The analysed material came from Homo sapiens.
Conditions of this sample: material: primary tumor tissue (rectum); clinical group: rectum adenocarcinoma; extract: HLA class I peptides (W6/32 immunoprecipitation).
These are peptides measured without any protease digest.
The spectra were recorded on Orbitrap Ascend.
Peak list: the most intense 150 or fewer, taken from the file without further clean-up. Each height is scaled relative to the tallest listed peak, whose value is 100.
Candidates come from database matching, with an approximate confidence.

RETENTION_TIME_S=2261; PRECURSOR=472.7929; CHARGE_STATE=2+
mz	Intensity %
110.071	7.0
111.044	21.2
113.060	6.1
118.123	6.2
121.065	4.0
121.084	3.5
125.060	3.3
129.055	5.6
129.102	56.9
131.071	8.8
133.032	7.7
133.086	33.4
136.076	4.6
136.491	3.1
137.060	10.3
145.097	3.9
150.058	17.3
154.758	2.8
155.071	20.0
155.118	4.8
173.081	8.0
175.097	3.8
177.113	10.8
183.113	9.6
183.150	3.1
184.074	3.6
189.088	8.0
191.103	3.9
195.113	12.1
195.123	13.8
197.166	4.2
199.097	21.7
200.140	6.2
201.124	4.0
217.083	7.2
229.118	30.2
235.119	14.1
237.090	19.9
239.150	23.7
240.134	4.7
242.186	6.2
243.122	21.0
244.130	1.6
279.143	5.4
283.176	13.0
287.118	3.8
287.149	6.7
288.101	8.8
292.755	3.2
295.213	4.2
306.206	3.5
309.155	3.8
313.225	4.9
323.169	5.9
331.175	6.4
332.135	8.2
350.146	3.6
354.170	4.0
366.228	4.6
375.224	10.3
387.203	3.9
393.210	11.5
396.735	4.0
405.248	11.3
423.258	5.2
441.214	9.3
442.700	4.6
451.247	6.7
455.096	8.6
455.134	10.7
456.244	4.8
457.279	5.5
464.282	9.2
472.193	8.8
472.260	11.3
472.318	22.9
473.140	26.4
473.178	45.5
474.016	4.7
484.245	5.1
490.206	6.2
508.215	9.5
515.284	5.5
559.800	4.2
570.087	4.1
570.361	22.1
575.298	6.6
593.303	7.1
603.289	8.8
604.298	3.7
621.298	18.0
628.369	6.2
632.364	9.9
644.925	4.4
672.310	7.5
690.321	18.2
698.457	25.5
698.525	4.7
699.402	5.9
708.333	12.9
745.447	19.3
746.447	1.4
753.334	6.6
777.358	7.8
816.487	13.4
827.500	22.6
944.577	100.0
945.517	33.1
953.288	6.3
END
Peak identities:
  375.224 y3
  632.364 y6
  745.447 y7
  816.487 y8
  200.140 b2
  313.225 b3
  457.279 b5
  570.361 b6
  698.457 b7
  827.500 b8
  229.118 y2-18
  183.113 b2-17
  295.213 b3-18
  177.113 b4-17^2
  405.248 b8-18^2
  464.282 precursor-17^2
  944.577 precursor
  746.447 y7 isotope
Assignment: KAIGSLKEV, 99%
Formula: C42H77N11O13; Bond coverage: 7 of 8; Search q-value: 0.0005; From protein: Protein ECT2 (ECT2, Q9H8V3); Protein positions: 626-634; Taxon: Homo sapiens; Observed mass: 943.571 Da; Residues the ladder does not order: G4-S5